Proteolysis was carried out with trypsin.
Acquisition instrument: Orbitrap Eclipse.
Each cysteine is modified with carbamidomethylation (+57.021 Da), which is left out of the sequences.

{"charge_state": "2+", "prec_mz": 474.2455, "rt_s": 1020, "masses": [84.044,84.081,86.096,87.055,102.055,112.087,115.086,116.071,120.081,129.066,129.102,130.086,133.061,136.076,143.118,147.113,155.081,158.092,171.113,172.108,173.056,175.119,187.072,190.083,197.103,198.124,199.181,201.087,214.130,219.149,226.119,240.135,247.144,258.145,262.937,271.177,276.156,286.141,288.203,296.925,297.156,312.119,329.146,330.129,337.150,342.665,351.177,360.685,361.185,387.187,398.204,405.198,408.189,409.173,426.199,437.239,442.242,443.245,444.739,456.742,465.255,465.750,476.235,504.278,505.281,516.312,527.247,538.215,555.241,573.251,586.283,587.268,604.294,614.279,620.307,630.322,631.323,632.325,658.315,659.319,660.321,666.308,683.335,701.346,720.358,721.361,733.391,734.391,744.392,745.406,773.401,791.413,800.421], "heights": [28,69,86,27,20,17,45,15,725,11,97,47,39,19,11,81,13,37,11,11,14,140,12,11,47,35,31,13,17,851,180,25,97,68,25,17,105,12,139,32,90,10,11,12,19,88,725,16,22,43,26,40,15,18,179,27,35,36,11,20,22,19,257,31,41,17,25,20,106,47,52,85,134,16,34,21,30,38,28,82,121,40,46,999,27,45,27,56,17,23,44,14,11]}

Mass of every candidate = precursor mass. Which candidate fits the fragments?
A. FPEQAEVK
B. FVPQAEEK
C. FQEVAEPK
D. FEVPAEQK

Final answer: B, FVPQAEEK. b and y ion matches: 2 for A, 9 for B, 2 for C and 2 for D.

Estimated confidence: 99%
Marked peaks: immonium E-H2O 84.044, immonium K-NH3 84.081, immonium E 102.055, immonium F 120.081, y1-H2O 129.102, y1-NH3 130.086, y1 147.113, int. PQ-CO 198.124, int. AE 201.087, a2 219.149, int. PQ 226.119, b2 247.144, y2-H2O 258.145, y2 276.156, int. PQA 297.156, int. AEE-H2O 312.119, int. QAE 329.146, int. AEE 330.129, y6-NH3++ 342.665, y6++ 351.177, y3-H2O 387.187, y3 405.198, int. PQAE 426.199, y4 476.235, int. PQAEE 555.241, y5-H2O 586.283, y5-NH3 587.268, y5 604.294, y6-H2O 683.335, y6 701.346, y7 800.421